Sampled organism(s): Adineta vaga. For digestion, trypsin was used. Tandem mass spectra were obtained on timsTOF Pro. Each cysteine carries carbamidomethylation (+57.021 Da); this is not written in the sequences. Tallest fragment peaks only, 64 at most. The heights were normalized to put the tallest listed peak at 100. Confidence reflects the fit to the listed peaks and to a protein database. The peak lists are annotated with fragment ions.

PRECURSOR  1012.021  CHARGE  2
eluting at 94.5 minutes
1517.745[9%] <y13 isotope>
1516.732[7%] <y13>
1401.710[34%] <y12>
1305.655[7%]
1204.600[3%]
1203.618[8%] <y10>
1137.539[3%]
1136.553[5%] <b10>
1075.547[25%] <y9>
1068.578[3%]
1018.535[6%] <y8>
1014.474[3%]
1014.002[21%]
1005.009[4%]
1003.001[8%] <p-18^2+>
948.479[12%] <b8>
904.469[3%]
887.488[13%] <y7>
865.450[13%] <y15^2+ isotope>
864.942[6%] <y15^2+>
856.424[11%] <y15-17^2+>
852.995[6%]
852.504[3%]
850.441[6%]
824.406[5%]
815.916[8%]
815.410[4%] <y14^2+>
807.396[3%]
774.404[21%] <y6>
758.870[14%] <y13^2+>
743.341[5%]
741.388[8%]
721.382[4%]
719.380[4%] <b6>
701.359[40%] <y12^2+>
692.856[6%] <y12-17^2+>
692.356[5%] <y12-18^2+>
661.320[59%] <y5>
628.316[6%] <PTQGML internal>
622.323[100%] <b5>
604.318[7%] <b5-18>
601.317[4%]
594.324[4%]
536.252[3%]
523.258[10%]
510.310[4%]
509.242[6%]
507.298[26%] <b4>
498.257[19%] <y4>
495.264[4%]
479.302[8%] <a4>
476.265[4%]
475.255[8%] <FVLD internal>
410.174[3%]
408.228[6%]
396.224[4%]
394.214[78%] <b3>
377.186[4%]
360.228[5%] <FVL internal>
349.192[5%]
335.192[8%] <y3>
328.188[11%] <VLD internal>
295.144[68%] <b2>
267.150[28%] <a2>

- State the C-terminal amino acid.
  K = lysine.

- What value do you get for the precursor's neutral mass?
  Take the m/z, subtract 1.00728, multiply what remains by 2, and you get 2022.027 Da.

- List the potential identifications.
  FFVLDPTQGMLIYYTSK
Confidence in the match: confident

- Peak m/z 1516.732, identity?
  The annotation at m/z 1516.732 is y13, which stands for the last 13 residues (DPTQGMLIYYTSK), charge 1+.

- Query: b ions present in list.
  b2, b3, b4, b5, b6, b8 and b10.

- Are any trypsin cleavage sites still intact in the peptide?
  Zero.

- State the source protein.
  Oxysterol-binding protein (EDS130_LOCUS18682, A0A814GSX7, Adineta ricciae), residues 21 to 37; the same sequence is also encoded elsewhere (other genes: 7).